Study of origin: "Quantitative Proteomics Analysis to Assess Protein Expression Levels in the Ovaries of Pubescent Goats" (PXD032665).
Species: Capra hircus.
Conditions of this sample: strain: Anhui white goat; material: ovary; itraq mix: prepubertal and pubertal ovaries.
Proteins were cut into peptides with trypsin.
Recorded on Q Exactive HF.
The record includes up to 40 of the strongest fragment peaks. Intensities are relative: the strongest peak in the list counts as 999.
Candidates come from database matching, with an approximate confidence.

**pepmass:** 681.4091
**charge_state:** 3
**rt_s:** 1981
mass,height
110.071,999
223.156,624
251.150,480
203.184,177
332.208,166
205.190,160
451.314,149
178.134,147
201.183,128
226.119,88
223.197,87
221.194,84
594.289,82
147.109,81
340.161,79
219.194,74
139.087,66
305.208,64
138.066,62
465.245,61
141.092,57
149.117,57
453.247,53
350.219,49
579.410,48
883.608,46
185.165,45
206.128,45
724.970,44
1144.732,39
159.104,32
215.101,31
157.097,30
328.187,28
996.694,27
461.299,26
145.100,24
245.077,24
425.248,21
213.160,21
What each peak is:
* 451.31 = y1
* 883.61 = y2
* 996.69 = y3
* 724.97 = y7^2
* 251.15 = b2
* 350.22 = b3
* 465.25 = b4
* 594.29 = b5
* 332.21 = b3-18
* 223.16 = a2
* 185.17 = LV-28 internal
* 213.16 = LV internal
* 215.10 = VD internal
* 226.12 = PQ internal
* 245.08 = DE internal
* 328.19 = LVD internal
* 340.16 = PQN internal
* 453.25 = PQNL internal
* 110.07 = imm(H)
Leading candidate: HLVDEPQNLIK[iTRAQ8plex]K[iTRAQ8plex], very high, 99%
Modified residues: an iTRAQ 8-plex tag on K11 and an iTRAQ 8-plex tag on K12
Precursor error: -4.4 ppm
Matched intensity: 67%
Bonds covered: 7 of 11
Precursor neutral mass: 2041.205 Da